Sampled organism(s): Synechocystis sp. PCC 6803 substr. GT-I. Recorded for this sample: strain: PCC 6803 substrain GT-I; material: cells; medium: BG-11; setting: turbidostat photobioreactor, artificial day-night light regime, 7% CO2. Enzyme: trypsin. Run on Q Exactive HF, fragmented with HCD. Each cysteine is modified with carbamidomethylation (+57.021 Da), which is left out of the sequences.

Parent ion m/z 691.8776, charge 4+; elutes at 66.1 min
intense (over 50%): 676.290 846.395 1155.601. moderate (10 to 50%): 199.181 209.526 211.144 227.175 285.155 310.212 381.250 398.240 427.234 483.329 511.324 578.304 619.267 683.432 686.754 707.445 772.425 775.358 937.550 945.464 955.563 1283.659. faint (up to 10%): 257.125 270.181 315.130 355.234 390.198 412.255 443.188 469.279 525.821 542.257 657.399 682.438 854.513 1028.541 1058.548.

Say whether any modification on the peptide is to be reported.
No modifications to list.

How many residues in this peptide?
Peptide length = 27 residues.

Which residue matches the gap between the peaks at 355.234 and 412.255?
A gap of 57.021 fits glycine (G), residue mass 57.021.

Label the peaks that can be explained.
[(390.198, "y3"), (619.267, "y5"), (676.290, "y6"), (775.358, "y7"), (846.395, "y8"), (945.464, "y9"), (1058.548, "y10"), (1155.601, "y11"), (578.304, "y11^2"), (1283.659, "y13"), (227.175, "b2"), (355.234, "b3"), (412.255, "b4"), (511.324, "b5"), (707.445, "b7"), (854.513, "b8"), (955.563, "b9"), (937.550, "b9-H2O"), (199.181, "a2"), (483.329, "a5"), (211.144, "internal PL"), (257.125, "internal AQG"), (270.181, "internal VAV"), (285.155, "internal QGV"), (310.212, "internal PLV"), (315.130, "internal DAQ"), (381.250, "internal APLV"), (398.240, "internal LQGV"), (657.399, "internal PVFTIV")]

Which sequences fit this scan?
ILQGVPVFTIVDAQGAPLVAVGNDNEK (0.99)